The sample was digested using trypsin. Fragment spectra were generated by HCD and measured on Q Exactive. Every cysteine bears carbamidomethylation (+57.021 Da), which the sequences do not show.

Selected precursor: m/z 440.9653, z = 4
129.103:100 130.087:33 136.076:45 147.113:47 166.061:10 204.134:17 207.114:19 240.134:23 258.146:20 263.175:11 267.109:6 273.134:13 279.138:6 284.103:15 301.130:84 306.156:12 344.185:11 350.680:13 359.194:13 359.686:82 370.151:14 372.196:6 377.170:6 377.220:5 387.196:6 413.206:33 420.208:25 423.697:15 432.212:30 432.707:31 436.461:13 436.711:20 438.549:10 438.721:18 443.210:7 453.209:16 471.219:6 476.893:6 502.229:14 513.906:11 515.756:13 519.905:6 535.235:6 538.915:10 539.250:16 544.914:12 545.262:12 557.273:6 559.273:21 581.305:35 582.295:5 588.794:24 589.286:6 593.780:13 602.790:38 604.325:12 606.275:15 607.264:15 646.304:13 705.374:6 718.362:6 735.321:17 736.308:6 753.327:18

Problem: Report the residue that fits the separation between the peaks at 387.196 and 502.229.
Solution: The observed gap, 115.033, agrees with the residue mass of aspartate (D), 115.027.

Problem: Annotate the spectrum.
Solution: 147.113 [y1+]; 204.134 [y2+]; 420.208 [y4+]; 557.273 [y5+]; 279.138 [y5++]; 443.210 [y9++]; 387.196 [b3+]; 502.229 [b4+]; 438.721 [b7++]; 515.756 [b9++]; 559.273 [b10++]; 602.790 [b11++]; 476.893 [b13+++]; 519.905 [b14+++]; 538.915 [b15+++]; 129.103 [y1-H2O+]; 130.087 [y1-NH3+]; 539.250 [y5-H2O+]; 593.780 [b11-H2O++]; 436.461 [parent-H2O++++]; 436.711 [parent-NH3++++]

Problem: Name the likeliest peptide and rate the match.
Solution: RTEDRFAPGSSHSEGK
Assignment confidence: 99%

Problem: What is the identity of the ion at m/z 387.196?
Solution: m/z 387.196 is due to b3+, that is, the first 3 residues (RTE), charge 1+.

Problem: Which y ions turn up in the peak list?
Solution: y1, y2, y4, y5 and y9.